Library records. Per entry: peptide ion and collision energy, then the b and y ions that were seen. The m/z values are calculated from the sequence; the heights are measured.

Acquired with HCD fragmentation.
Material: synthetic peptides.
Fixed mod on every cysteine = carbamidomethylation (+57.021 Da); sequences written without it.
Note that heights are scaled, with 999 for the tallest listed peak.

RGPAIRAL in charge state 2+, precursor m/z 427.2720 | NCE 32
132.102 375 y1
203.139 250 y2
320.711 125 y6(2+)
326.206 749 b6(2+)
382.220 624 b4
495.304 500 b5
543.361 125 y5
640.414 500 y6
697.436 999 y7

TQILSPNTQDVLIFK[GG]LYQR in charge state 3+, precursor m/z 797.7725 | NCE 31
175.119 80 y1
230.114 999 b2
303.178 70 y2
343.198 350 b3
456.282 70 b4
466.241 160 y3
484.769 40 y6(2+)
541.311 30 y7(2+)
543.314 50 b5
579.325 160 y4
754.409 10 b7
819.454 20 y12(2+)
821.463 170 y5
876.476 10 y13(2+)
925.002 420 y14(2+)
968.531 649 y6
1025.060 60 y16(2+)
1081.615 330 y7
1098.543 20 b10
1194.699 230 y8
1197.611 20 b11
1293.768 70 y9
1408.795 90 y10
1536.853 50 y11
1637.901 20 y12
1751.944 10 y13

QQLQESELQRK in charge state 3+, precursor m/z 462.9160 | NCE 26
257.124 41 b2
272.682 102 y4(2+)
303.214 41 y2
337.203 41 y5(2+)
370.208 41 b3
380.719 306 y6(2+)
431.272 122 y3
445.241 550 y7(2+)
509.270 652 y8(2+)
544.357 143 y4
565.812 999 y9(2+)
620.818 41 b10(2+)
629.841 82 y10(2+)
673.399 82 y5
760.431 102 y6
889.474 82 y7

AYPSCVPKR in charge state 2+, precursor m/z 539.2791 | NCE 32
175.119 40 y1
235.108 60 b2
330.187 20 y5(2+)
373.703 30 y6(2+)
400.267 90 y3
422.229 999 y7(2+)
499.335 40 y4
503.761 40 y8(2+)
659.366 90 y5
746.398 140 y6
843.451 410 y7

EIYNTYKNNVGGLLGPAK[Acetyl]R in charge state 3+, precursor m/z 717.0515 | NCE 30
175.119 80 y1
243.134 100 b2
257.161 150 y4(2+)
285.672 30 y5(2+)
342.214 20 y6(2+)
406.197 20 b3
416.262 50 y3
513.314 430 y4
570.336 999 y5
570.770 30 b9(2+)
621.288 60 b5
677.325 30 b12(2+)
683.420 480 y6
815.457 20 y15(2+)
853.525 80 y8
910.547 380 y9
954.010 90 y17(2+)
1140.532 80 b9
1353.643 20 b12

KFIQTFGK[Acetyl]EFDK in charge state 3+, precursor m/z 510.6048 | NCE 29
147.113 90 y1
259.160 40 b4(2+)
262.140 130 y2
276.171 20 b2
309.684 20 b5(2+)
354.682 50 y5(2+)
383.193 60 y6(2+)
389.255 100 b3
409.208 180 y3
456.727 80 y7(2+)
517.313 120 b4
538.251 270 y4
618.361 280 b5
708.356 160 y5
765.378 999 y6
822.451 30 b7
912.446 180 y7
1013.494 50 y8

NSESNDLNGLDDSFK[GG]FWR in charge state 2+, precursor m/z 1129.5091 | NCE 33
175.119 370 y1
202.082 370 b2
331.125 290 b3
361.198 360 y2
418.157 120 b4
508.267 649 y3
647.227 190 b6
750.405 340 y4
760.311 60 b7
897.473 180 y5
931.375 70 b9
984.505 649 y6
1099.532 430 y7
1214.559 819 y8
1327.643 250 y9
1384.664 999 y10
1498.707 759 y11
1611.791 230 y12
1726.818 140 y13
1927.893 60 y15

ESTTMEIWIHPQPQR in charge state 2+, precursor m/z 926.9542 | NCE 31
175.119 90 y1
217.082 50 b2
400.230 200 y3
419.177 30 b4
528.289 30 y4
531.286 40 y8(2+)
550.218 50 b5
587.828 60 y9(2+)
625.342 999 y5
679.260 80 b6
717.869 40 y11(2+)
727.343 40 b12(2+)
762.401 779 y6
768.393 30 y12(2+)
792.344 70 b7
875.485 370 y7
978.424 90 b8
1061.564 619 y8
1091.508 50 b9
1174.648 230 y9
1228.567 90 b10
1303.691 210 y10
1434.731 90 y11
1535.779 50 y12

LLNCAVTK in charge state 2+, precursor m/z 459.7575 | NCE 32
147.113 70 y1
227.175 150 b2
248.160 160 y2
347.229 110 y3
403.215 20 y7(2+)
418.266 110 y4
578.297 180 y5
692.340 999 y6
805.424 360 y7

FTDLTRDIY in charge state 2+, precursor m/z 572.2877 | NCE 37
182.081 150 y1
249.123 110 b2
364.150 60 b3
566.293 80 y4
667.341 310 y5
734.383 30 b6
780.425 569 y6
849.410 340 b7
895.452 999 y7
962.494 30 b8
996.500 440 y8